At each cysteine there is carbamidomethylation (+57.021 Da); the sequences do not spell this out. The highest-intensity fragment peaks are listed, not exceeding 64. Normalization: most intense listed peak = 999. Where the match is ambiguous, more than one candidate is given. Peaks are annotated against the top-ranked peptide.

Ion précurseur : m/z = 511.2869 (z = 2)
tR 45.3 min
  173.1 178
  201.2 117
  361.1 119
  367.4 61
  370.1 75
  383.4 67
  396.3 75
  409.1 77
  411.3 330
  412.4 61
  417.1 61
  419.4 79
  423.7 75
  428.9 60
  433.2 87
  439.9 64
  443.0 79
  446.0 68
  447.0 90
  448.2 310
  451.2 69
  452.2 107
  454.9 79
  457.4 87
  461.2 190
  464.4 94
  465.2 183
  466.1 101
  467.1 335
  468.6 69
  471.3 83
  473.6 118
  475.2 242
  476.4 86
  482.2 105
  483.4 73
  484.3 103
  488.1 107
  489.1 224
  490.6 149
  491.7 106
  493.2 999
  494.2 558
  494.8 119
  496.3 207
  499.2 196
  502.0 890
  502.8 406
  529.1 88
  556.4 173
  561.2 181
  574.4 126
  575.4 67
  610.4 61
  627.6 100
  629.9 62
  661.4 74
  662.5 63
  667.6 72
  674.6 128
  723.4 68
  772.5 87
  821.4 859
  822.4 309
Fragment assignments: 173.1 = a2; 201.2 = b2; 361.1 = y3; 411.3 = y7 2+; 448.2 = y4; 461.2 = b4; 502.0 = precursor-H2O 2+; 556.4 = b5-H2O; 561.2 = y5; 574.4 = b5; 661.4 = b6; 772.5 = b7-H2O; 821.4 = y7; 822.4 = y7 isotope
Suggested sequence: TVFLLSEGR - 0.99
Calculated mass: 1020.5604 Da
Bond coverage: 4 of 8
Observed mass: 1020.559 Da
Residues whose order the peaks leave open: T1-V2, F3-L4, E7-R9

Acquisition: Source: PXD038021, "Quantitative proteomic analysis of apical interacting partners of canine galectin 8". The biological material was derived from Canis lupus familiaris. The sample: treatment: GST-galectin 8 pull-down; extract: apical biotinylation and two-step affinity purification. The digestion used trypsin. The peptide ions were fragmented by CID; the mass spectrometer was LTQ Orbitrap Elite. The fragment scans are low resolution (about ±0.5 m/z).